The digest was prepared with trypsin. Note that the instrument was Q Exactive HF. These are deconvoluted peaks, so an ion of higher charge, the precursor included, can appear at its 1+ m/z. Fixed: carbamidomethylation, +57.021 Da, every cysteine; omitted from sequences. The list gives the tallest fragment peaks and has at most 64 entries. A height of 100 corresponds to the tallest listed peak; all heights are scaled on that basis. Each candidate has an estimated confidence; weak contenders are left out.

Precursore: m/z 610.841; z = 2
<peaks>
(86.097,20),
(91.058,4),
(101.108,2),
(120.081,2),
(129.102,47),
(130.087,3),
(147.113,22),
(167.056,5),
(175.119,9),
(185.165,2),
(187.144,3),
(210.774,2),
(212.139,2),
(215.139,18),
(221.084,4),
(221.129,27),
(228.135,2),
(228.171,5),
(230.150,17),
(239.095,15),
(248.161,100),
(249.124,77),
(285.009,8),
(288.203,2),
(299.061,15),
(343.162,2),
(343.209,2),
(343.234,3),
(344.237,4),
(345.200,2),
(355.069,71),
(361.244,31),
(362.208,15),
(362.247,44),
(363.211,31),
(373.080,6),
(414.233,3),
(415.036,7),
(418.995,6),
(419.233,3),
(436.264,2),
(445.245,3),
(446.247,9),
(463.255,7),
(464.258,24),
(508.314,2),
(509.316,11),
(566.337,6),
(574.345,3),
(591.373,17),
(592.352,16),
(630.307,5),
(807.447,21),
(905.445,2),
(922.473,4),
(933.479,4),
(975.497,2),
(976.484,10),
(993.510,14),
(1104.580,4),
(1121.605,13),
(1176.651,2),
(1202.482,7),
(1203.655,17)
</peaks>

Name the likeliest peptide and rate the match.
1. VKADTDFRIR | very strong, 99%

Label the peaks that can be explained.
86.10 -> imm(L/I), 101.11 -> imm(K), 120.08 -> imm(F), 175.12 -> y(1), 228.17 -> b(2), 288.20 -> y(2), 414.23 -> b(4), 574.35 -> y(4)-NH3, 591.37 -> y(4), 630.31 -> b(6), 807.45 -> y(6), 905.45 -> y(7)-NH3, 922.47 -> y(7), 933.48 -> b(8), 975.50 -> y(8)-H2O, 976.48 -> y(8)-NH3, 993.51 -> y(8), 1104.58 -> y(9)-NH3, 1121.61 -> y(9)

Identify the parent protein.
Putative Surface associated S-layer protein (NCAV_0187, A0A2K5AP30), residues 834 to 843.

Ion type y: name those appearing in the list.
y1, y2, y4, y6, y7, y8 and y9.